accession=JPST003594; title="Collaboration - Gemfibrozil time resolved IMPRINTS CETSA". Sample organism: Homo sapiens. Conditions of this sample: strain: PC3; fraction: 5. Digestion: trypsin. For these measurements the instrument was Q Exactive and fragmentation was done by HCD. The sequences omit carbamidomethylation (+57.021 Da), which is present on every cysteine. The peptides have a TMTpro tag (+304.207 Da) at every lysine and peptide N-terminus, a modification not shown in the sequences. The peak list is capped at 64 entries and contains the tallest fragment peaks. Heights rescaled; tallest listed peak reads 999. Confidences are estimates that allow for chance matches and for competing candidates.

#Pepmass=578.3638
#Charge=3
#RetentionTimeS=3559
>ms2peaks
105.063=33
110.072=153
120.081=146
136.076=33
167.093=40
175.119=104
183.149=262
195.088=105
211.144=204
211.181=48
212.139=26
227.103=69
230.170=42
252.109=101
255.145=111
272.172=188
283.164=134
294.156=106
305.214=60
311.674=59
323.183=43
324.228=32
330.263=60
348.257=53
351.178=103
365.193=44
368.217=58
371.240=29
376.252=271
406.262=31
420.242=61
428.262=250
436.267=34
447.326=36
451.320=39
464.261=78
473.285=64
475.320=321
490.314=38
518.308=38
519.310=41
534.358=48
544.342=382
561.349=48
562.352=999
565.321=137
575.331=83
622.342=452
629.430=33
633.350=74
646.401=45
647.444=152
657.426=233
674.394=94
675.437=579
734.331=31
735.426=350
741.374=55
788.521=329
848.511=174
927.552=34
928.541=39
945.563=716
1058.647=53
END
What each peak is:
* 110.07 = H immonium
* 167.09 = internal GH-CO
* 175.12 = y1
* 183.15 = internal LP-CO
* 195.09 = internal GH
* 211.14 = internal LP
* 252.11 = internal GHG
* 255.15 = y2-NH3
* 272.17 = y2
* 283.16 = y5²⁺
* 294.16 = internal HGV
* 305.21 = cleaved tag
* 311.67 = y6²⁺
* 324.23 = internal ILP
* 348.26 = a1
* 351.18 = internal GHGV
* 365.19 = internal LGHG
* 368.22 = y7²⁺
* 371.24 = y3
* 376.25 = b1
* 428.26 = y4
* 447.33 = a2
* 473.29 = y9²⁺
* 475.32 = b2
* 518.31 = internal PLLGH
* 534.36 = a3
* 544.34 = b3-H2O
* 562.35 = b3
* 565.32 = y5
* 575.33 = internal PLLGHG
* 622.34 = y6
* 647.44 = a4
* 657.43 = b4-H2O
* 675.44 = b4
* 735.43 = y7
* 788.52 = b5
* 848.51 = y8
* 928.54 = y9-NH3
* 945.56 = y9
* 1058.65 = y10
Candidate peptides:
1. AVSILPLLGHGVPR (confidence 0.99)
Modifications: only the fixed ones
Theoretical neutral mass: 1732.0684 Da
Bond coverage: 13 of 13
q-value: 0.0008
From protein: WW domain-binding protein 11 (WBP11, Q9Y2W2)
Position in protein: 179-192
Observed mass: 1732.070 Da
Residues the ladder does not order: none